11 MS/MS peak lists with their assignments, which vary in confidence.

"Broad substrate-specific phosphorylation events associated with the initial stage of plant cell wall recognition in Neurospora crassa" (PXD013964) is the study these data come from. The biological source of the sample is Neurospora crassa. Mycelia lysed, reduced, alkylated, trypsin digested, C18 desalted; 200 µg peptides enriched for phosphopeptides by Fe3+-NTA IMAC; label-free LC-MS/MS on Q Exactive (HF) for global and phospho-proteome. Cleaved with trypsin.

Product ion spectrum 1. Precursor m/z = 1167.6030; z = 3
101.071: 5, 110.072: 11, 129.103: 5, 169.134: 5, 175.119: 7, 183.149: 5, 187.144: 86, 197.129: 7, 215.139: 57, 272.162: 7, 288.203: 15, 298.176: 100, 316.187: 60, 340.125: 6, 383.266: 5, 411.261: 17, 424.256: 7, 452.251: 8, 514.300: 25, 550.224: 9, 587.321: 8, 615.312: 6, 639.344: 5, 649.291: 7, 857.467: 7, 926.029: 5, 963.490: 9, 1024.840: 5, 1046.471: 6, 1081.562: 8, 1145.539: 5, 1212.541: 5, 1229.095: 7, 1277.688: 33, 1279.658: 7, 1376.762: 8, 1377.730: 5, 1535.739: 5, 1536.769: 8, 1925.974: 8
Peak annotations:
110.072 immonium H
175.119 y1+
187.144 a2+
197.129 b2-H2O+
215.139 b2+
288.203 y2+
298.176 b3-H2O+
316.187 b3+
411.261 b4-H2O+
452.251 int PSGPL
514.300 y4+
550.224 int PAEHD
615.312 int PSGPLY
639.344 y11++
649.291 int PAEHDV
857.467 y7+
963.490 y17++
1081.562 y9+
1277.688 y11+
1376.762 y12+
1925.974 y17+
Suggested sequence: TITIPSGPLYSTGGEVPAEHDVPVSHTLEPELR as its M+2 isotope (good)
PTMs: none
Bonds covered: 10 of 32
Measured neutral mass: 3499.787 Da (M+2 peak)

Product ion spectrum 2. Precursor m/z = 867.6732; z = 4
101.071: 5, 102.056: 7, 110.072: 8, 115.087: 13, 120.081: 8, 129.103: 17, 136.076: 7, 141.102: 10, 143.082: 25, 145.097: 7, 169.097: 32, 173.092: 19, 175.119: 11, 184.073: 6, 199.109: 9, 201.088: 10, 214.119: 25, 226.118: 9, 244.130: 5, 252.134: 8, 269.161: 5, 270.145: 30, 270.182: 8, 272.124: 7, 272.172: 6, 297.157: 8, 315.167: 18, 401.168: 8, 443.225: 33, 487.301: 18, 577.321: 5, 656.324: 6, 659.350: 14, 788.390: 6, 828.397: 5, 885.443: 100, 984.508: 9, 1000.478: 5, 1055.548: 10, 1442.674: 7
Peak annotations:
101.071 immonium Q
102.056 immonium E
115.087 a2+
141.102 int PA-CO
143.082 b2+
145.097 int AT-CO
169.097 int PA
173.092 int AT
175.119 y1+
199.109 int TP
201.088 int AE
214.119 b3+
226.118 int AAT-H2O
244.130 int AAT
252.134 int ATP-H2O
270.145 int ATP
272.124 int AEA
272.172 y2+
297.157 b4-H2O+
315.167 b4+
401.168 int PSES
443.225 y8++
487.301 y4+
659.350 y6+
788.390 y7+
828.397 y16++
885.443 y8+
984.508 y9+
1055.548 y10+
Suggested sequence: AAATPATPSESVEEQITKAEAEAEAVPEGDSKPR as its M+1 isotope (fair) or AAATPATPSESVEEQ(+0.98)ITKAEAEAEAVPEGDSKPR (speculative)
Measured neutral mass: 3466.664 Da (M+1 peak)

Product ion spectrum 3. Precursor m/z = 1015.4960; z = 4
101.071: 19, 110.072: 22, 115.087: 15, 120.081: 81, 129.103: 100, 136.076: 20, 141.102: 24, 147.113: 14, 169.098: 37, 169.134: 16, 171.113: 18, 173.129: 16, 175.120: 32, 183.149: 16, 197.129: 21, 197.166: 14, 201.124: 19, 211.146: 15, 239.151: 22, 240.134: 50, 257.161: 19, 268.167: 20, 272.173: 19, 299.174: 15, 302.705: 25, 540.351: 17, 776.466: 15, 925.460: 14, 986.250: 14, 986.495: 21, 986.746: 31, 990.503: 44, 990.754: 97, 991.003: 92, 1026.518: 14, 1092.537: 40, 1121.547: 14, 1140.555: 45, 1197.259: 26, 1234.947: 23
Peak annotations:
101.071 immonium Q
120.081 b2-H2O++
175.120 y1+
239.151 b2-H2O+
240.134 b2-NH3+
257.161 b2+
268.167 int VAP
299.174 int QLG
540.351 b5+
990.503 p-H3PO4++++
990.754 p-H3PO4++++ isotope
991.003 p-H3PO4++++ 2nd isotope
Suggested sequence: KQLGLGSPGSESMSRPGSVAPVVNEQSRPPPAASGTS(+79.97)NSR as its M+2 isotope (speculative) or KQLGLGSPGSESMSRPGSVAPVVNEQSRPPPAAS(+79.97)GTSNSR as its M+2 isotope (speculative) or KQLGLGSPGSESMSRPGSVAPVVNEQSRPPPAASGTSNS(+79.97)R as its M+2 isotope (speculative) or KQLGLGS(+79.97)PGSESMSRPGSVAPVVNEQSRPPPAASGTSNSR as its M+2 isotope (speculative)
Measured neutral mass: 4057.955 Da (M+2 peak)

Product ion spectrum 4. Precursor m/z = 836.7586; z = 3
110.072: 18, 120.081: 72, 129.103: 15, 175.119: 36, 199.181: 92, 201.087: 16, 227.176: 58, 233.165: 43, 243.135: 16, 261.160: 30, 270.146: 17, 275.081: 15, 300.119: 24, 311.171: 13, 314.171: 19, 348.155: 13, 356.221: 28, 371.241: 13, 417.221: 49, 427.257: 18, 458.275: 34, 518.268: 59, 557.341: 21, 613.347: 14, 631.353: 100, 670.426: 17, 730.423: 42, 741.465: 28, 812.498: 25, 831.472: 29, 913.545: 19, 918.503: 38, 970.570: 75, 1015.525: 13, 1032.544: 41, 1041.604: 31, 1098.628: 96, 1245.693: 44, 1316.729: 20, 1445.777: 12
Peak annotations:
120.081 immonium F
175.119 y1+
233.165 a2+
261.160 b2+
275.081 int C(+57.02)N
300.119 int PSD
417.221 y4+
518.268 y5+
613.347 y6-H2O+
631.353 y6+
730.423 y7+
831.472 y8+
918.503 y9+
1015.525 y10-NH3+
1032.544 y10+
Suggested sequence: FLTSVAALC(+57.02)NPSDVNSTVLTGNAR as its M+1 isotope (good)
PTMs: carbamidomethylation on C9
Bonds covered: 9 of 23
Measured neutral mass: 2507.254 Da (M+1 peak)

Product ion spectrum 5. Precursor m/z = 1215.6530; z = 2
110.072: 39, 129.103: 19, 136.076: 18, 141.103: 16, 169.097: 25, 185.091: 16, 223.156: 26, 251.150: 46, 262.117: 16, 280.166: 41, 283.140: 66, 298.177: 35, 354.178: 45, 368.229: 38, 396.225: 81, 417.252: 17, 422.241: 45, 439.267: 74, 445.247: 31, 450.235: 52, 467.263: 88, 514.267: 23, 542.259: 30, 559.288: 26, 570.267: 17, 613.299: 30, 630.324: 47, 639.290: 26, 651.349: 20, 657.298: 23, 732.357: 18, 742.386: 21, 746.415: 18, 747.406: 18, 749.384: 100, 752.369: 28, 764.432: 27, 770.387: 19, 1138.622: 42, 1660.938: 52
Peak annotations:
110.072 immonium H
223.156 a2+
251.150 b2+
280.166 int SIP-H2O
298.177 int SIP
396.225 int AQPV
570.267 b5+
639.290 b6-H2O+
657.298 b6+
742.386 a7+
752.369 b7-H2O+
770.387 b7+
1138.622 y10+
1660.938 y15+
Suggested sequence: HLGFDSIPVNVIPVTQAQPVE(+14.02)R (speculative)
Measured neutral mass: 2429.291 Da

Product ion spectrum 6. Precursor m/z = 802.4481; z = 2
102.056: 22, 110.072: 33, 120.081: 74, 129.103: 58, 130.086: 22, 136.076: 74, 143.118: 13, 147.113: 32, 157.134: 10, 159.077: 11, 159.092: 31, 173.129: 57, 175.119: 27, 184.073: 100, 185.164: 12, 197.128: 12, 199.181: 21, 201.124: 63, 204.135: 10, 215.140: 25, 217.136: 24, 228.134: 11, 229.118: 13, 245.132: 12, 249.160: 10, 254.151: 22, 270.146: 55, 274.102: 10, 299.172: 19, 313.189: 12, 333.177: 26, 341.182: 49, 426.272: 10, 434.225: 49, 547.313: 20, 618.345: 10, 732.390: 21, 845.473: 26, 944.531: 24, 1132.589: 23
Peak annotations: none made
Suggested sequence: unidentified
Measured neutral mass: 1602.882 Da

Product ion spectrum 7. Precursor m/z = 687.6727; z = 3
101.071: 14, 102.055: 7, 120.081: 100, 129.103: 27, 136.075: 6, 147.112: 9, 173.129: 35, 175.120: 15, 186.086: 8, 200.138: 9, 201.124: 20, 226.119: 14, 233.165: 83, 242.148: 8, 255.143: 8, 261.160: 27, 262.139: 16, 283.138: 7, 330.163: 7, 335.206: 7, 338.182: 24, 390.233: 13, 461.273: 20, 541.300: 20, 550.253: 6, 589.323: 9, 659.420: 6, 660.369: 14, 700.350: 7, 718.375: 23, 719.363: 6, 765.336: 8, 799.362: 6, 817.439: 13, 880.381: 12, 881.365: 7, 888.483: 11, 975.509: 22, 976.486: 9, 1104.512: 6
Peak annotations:
101.071 immonium Q
102.055 immonium E
120.081 immonium F
129.103 y1-H2O+
147.112 y1+
186.086 int GQ
200.138 int AK
226.119 int PQ
233.165 a2+
261.160 b2+
262.139 y2+
283.138 int QGP
390.233 y3+
461.273 y4+
589.323 y5+
700.350 y6-H2O+
718.375 y6+
799.362 y15-NH3++
817.439 y7+
888.483 y8+
975.509 y9+
Suggested sequence: FLGQGPQNNESAVEQAKDK as its M+1 isotope (good) or FLGQGPQN(+0.98)NESAVEQAKDK (speculative)
PTMs: none
Bonds covered: 10 of 18
Measured neutral mass: 2059.996 Da (M+1 peak)

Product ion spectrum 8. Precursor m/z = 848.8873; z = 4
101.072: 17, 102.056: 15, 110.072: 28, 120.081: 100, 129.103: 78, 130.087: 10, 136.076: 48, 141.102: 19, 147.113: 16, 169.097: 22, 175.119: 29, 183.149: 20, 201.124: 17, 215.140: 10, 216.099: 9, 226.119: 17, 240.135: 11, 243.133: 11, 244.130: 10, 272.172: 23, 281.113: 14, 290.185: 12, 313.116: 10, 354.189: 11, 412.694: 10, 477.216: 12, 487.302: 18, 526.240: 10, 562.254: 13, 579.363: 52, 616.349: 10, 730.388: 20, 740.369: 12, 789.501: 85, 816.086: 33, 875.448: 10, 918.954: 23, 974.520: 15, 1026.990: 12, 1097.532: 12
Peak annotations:
101.072 immonium Q
102.056 immonium E
110.072 immonium H
120.081 immonium F
136.076 immonium Y
175.119 y1+
313.116 b3-H3PO4+
412.694 b7-H3PO4++
477.216 b8-H3PO4++
487.302 y4+
616.349 y5+
730.388 y6+
875.448 y15++
918.954 y16++
1026.990 y18++
Suggested sequence: S(+79.97)QDAFRHETSVTDSPRPSFSGYQNELQAR as its M+2 isotope (fair) or SQDAFRHETS(+79.97)VTDSPRPSFSGYQNELQAR as its M+2 isotope (speculative) or SQDAFRHET(+79.97)SVTDSPRPSFSGYQNELQAR as its M+2 isotope (speculative)
Measured neutral mass: 3391.520 Da (M+2 peak)

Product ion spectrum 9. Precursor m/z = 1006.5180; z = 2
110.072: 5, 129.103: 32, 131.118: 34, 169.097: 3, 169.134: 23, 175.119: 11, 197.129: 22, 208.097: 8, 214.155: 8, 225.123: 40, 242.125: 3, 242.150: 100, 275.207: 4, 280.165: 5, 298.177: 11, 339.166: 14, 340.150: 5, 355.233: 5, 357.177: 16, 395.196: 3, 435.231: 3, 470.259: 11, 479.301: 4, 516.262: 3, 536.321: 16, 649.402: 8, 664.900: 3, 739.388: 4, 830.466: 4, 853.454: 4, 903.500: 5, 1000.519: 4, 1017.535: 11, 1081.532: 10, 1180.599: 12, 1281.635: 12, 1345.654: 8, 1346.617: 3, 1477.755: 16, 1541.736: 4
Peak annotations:
129.103 y1-H2O+
169.134 int PV-CO
197.129 int PV
214.155 a2+
225.123 b2-NH3+
242.150 b2+
275.207 y2+
280.165 int PVT-H2O
298.177 int PVT
355.233 b3+
357.177 int QLD
470.259 b4+
479.301 y4+
536.321 y5+
649.402 y6+
853.454 y8+
903.500 y9-CH4SO+
1081.532 y10+
1345.654 y12+
Suggested sequence: IQLDPVTYNNGM(+15.99)IGGFKK as its M+1 isotope (firm)
PTMs: oxidation on M12
Bonds covered: 10 of 17
Measured neutral mass: 2011.021 Da (M+1 peak)

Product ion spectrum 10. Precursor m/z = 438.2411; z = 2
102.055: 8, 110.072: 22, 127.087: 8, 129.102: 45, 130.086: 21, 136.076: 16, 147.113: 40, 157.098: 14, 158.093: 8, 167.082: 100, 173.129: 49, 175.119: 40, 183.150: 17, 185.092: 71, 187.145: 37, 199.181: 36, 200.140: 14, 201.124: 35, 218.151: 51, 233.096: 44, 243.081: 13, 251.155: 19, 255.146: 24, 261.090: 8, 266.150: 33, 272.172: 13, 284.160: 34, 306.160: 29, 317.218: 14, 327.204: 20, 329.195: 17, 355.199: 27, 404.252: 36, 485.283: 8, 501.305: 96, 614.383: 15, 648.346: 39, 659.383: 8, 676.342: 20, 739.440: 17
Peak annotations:
102.055 a1+
129.102 y1-H2O+
130.086 y1-NH3+
147.113 y1+
200.140 y2-H2O+
201.124 y2-NH3+
218.151 y2+
233.096 a2+
243.081 b2-H2O+
251.155 y5++
261.090 b2+
266.150 int PSV-H2O
284.160 int PSV
317.218 y3+
355.199 int PSVA
404.252 y4+
501.305 y5+
614.383 y6+
Suggested sequence: EMLPSVAK as its M+1 isotope (firm)
PTMs: none
Bonds covered: 6 of 7
Measured neutral mass: 874.468 Da (M+1 peak)

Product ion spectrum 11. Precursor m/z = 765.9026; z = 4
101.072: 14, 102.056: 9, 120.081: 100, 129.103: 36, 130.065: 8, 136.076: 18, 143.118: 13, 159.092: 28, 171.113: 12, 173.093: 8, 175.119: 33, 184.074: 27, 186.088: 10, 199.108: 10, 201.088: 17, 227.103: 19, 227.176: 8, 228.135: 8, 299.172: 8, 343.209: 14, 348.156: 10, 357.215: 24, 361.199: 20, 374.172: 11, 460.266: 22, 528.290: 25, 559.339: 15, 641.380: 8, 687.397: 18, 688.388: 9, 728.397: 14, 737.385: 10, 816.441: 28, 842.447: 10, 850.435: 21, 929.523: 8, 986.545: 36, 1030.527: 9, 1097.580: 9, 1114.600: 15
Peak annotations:
101.072 immonium Q
102.056 immonium E
120.081 immonium F
143.118 int GL-CO
159.092 immonium W
171.113 int GL
175.119 y1+
186.088 int QG
199.108 int PE-CO
227.103 int PE
228.135 int VQ
299.172 int QGL
357.215 b3+
361.199 y2+
374.172 int PEF
460.266 y3+
559.339 y4+
687.397 y5+
737.385 b14++
816.441 y6+
850.435 b16++
929.523 y7+
986.545 y8+
1097.580 y9-NH3+
1114.600 y9+
Suggested sequence: KLDPSFKPGTDSLSPEFVQGLEQVVWR as its M+1 isotope (good)
PTMs: none
Bonds covered: 12 of 26
Measured neutral mass: 3059.581 Da (M+1 peak)